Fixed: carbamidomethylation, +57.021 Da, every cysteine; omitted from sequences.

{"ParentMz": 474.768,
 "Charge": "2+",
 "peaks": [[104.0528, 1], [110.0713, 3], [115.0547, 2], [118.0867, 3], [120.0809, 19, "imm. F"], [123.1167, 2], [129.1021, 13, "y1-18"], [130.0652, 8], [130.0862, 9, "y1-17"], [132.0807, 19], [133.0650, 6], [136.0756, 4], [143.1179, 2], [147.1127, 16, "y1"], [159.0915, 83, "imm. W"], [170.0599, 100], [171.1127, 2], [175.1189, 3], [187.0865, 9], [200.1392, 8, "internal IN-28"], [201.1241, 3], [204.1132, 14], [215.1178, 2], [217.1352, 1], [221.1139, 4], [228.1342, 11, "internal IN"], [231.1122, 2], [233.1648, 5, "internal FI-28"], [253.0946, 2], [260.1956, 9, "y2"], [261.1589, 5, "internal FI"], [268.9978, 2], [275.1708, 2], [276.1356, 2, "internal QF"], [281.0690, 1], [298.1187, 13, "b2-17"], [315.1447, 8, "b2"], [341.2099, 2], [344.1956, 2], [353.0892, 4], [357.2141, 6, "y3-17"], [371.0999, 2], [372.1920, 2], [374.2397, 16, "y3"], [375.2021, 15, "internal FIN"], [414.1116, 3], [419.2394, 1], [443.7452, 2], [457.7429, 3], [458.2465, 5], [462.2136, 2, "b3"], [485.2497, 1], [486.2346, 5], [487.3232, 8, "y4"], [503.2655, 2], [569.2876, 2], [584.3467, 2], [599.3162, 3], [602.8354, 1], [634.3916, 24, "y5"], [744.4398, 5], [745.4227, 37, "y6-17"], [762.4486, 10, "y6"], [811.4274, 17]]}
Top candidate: WQFINLK (prob. 0.99)
Elemental formula: C47H69N11O10; Theoretical neutral mass: 947.5229 Da; Share of listed intensity explained: 55%; Backbone bonds with an ion: 6 of 6; Protein: Leucine--tRNA ligase, cytoplasmic (lars1b, A0AC58IBG7); Location: 221-227; Residues whose order the peaks leave open: none

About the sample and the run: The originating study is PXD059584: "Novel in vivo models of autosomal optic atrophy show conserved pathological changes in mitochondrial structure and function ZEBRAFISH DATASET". In terms of species, the sample is from Danio rerio. The sample: material: larval heads. The peptides result from digestion with trypsin. These spectra were measured on Q Exactive. The peak lists were processed by MaxQuant, which moves fragments of known charge to their 1+ m/z.